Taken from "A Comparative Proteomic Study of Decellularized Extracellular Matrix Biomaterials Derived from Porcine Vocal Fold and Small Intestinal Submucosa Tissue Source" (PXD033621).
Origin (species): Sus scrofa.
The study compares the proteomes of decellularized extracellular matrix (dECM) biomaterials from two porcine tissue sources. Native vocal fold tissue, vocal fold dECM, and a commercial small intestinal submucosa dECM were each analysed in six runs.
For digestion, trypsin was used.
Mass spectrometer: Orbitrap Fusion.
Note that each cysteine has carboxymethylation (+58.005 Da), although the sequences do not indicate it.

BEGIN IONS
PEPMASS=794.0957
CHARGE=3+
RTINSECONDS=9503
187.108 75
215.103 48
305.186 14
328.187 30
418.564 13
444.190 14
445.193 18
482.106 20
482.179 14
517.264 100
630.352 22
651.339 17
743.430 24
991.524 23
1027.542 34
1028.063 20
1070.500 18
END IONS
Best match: DVLATNGVIHFIDELLIPDSAK, 0.90
PTMs: none | Elemental formula: C108H174N26O34 | Calculated mass: 2379.2686 Da | Mass error: -1.4 ppm | Bonds covered: 7 of 21 | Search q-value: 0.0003 | Measured neutral mass: 2379.265 Da | Order not fixed by the main ion series: D1-V2, T5-L15, P18-D19, S20-K22
Interpreted peaks: y3 305.186, y5 517.264, y6 630.352, y7 743.430, y18(2+) 991.524, b2 215.103, b3 328.187, a2 187.108